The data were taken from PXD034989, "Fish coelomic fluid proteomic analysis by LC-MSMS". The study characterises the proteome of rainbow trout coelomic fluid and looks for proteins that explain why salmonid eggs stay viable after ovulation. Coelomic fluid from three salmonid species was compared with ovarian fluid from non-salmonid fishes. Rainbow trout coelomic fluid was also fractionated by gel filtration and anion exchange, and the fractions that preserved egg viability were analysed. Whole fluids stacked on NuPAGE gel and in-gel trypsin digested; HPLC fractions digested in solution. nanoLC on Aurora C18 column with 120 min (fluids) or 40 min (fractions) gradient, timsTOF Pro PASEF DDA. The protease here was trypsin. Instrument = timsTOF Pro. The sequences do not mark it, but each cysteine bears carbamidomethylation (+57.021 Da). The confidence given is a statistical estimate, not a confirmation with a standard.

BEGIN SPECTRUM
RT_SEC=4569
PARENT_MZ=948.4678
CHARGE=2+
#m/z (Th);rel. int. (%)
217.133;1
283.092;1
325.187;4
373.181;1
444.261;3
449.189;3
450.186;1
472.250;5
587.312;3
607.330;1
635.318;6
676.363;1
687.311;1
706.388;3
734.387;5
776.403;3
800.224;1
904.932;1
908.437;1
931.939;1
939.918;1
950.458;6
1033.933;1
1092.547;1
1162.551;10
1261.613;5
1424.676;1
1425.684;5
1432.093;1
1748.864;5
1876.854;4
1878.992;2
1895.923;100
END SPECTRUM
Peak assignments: a2 = 217.13; PQV internal = 325.19; b3 = 373.18; a4 = 444.26; y3 = 449.19; b4 = 472.25; PQVYV internal = 587.31; b5 = 635.32; a6 = 706.39; b6 = 734.39; y6 = 776.40; y10 = 1162.55; y11 = 1261.61; y12 = 1424.68; y15 = 1748.86; parent = 1895.92
Ranking:
  FPQVYVGDDVTLICNR [fairly high]
Precursor error: -1.9 ppm | Bonds covered: 7 of 15 | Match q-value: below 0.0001 | Precursor neutral mass: 1894.921 Da